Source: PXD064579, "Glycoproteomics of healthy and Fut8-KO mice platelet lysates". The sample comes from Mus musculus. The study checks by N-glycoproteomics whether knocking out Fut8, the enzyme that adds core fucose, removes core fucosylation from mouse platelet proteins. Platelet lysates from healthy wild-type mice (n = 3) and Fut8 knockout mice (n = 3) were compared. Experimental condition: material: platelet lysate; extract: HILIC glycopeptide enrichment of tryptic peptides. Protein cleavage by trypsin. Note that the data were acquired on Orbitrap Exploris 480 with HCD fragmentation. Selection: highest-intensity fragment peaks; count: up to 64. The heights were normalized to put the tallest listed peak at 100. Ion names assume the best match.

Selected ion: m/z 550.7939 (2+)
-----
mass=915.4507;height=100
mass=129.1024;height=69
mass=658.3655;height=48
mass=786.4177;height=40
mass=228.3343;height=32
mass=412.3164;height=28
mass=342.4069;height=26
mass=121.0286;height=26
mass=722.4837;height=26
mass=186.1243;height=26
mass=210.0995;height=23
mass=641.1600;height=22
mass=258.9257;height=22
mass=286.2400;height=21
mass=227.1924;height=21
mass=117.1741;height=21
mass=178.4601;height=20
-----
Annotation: 658.37 = y6, 786.42 = y7 +Q, 915.45 = y8 +E, 186.12 = b2 +GK
Best match: GKEQGQNLAR
Certainty: probable
Modifications: none
Calculated monoisotopic mass: 1099.5734 Da
Error: -0.2 ppm
Intensity explained: 38%
Specificity: one end was not made by the enzyme